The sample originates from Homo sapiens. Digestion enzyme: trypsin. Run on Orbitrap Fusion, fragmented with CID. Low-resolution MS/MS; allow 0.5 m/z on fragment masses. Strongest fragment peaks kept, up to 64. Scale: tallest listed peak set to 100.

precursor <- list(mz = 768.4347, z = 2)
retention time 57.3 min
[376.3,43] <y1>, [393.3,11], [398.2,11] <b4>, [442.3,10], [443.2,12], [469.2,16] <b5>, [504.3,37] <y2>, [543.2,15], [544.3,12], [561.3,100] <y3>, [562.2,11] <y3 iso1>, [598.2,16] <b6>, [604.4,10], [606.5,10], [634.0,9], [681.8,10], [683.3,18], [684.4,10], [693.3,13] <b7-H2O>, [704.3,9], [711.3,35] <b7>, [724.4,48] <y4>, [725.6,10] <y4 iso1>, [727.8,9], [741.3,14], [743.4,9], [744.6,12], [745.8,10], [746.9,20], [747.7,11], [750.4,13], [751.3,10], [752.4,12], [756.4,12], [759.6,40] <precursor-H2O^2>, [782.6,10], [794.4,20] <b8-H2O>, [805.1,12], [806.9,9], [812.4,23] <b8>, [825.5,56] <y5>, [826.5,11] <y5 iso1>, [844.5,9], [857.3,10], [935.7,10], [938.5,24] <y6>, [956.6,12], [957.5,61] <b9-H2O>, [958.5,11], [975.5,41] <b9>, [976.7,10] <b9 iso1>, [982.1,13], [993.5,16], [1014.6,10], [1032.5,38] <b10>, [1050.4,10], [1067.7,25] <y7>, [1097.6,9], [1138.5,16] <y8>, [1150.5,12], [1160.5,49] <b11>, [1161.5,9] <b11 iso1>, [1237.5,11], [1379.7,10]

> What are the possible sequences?
VAQVAEITYGQK(tmt) - 99%

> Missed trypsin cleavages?
It has none.

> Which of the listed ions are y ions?
y1, y2, y3, y4, y5, y6, y7 and y8.

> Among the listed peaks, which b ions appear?
b4, b5, b6, b7, b8, b9, b10 and b11.